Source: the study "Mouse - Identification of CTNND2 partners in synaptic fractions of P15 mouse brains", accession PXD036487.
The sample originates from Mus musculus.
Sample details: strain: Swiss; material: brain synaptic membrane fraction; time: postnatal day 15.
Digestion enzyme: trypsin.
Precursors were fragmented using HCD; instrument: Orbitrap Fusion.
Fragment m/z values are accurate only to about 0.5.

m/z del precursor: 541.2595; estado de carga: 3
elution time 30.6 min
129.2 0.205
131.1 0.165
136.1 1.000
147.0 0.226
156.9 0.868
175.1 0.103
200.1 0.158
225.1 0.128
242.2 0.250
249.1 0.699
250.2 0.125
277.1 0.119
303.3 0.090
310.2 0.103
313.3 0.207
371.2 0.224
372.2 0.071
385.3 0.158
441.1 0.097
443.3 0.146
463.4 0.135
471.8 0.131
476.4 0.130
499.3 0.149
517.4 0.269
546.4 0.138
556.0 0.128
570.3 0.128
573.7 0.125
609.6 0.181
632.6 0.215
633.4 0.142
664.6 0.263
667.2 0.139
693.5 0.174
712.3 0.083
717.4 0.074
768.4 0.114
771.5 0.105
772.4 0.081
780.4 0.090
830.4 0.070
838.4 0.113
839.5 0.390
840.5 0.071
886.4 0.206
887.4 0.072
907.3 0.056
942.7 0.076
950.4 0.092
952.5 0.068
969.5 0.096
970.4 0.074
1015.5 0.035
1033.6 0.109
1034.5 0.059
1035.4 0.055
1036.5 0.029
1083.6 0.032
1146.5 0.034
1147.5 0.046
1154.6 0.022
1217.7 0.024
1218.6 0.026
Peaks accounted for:
147.0 → y1 +K
371.2 → y3 +SH
499.3 → y4 +Q
570.3 → y5 +A
771.5 → y7 +SN
886.4 → y8 +D
1033.6 → y9 +M[Oxidation]
517.4 → y9^2
1146.5 → y10 +I
573.7 → y10^2
1217.7 → y11 +A
609.6 → y11^2
277.1 → b2 +YL
476.4 → b4 +QA
129.2 → y1-H2O
667.2 → y6-NH3
1015.5 → y9-H2O
249.1 → a2
136.1 → immonium Y
372.2 → y3+i
887.4 → y8+i
Peptide: YLQAIM[Oxidation]DSNAQSHK
Probability: 0.99
Modifications: oxidation on M6; Monoisotopic mass: 1620.7566 Da; Share of listed intensity explained: 43%; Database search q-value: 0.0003; Taxon: Mus musculus; Measured neutral mass: 1620.757 Da; Order not shown by the fragments: Y1-L2, S8-N9, S12-H13